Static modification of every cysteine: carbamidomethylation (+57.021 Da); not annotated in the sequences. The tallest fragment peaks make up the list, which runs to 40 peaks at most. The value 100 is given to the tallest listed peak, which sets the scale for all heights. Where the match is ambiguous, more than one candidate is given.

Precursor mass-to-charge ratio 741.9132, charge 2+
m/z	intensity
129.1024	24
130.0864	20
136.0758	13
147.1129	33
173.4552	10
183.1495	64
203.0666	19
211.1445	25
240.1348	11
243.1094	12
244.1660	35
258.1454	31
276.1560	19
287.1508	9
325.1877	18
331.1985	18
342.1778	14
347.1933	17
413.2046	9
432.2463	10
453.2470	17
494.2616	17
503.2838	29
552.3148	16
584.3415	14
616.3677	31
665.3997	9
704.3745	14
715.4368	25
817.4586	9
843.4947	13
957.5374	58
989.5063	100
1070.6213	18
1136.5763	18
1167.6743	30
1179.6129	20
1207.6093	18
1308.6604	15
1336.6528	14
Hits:
#1 SDLPINQVIATSPK (0.99)
Mods: none
Intensity explained: 63%
Backbone bonds with an ion: 12 of 13
Taxon: Fusobacterium nucleatum
Observed mass: 1481.812 Da
What each peak is: 147.1129 y1 | 244.1660 y2 | 331.1985 y3 | 432.2463 y4 | 503.2838 y5 | 616.3677 y6 | 715.4368 y7 | 843.4947 y8 | 957.5374 y9 | 1070.6213 y10 | 1167.6743 y11 | 584.3415 y11 2+ | 203.0666 b2 | 413.2046 b4 | 129.1024 y1-H2O | 130.0864 y1-NH3 | 183.1495 int. LP-CO | 211.1445 int. LP | 243.1094 int. NQ | 325.1877 int. PIN | 342.1778 int. NQV | 453.2470 int. PINQ | 552.3148 int. PINQV | 665.3997 int. PINQVI
Another precursor seems to contribute: FRGELTLGDFAEK (2+), giving 276.1560 y2 | 347.1933 y3 | 494.2616 y4 | 704.3745 b6 | 817.4586 b7 | 989.5063 b9 | 1136.5763 b10 | 1207.6093 b11 | 1336.6528 b12

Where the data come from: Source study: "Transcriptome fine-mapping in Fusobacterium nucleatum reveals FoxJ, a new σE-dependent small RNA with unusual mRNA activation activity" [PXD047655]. Species: Fusobacterium nucleatum subsp. nucleatum ATCC 23726. Experimental condition: strain: ATCC 23726; material: cells; genome: NZ_CP028109.1. The proteins underwent trypsin digestion. Fragmentation by HCD; spectra measured on Orbitrap Fusion.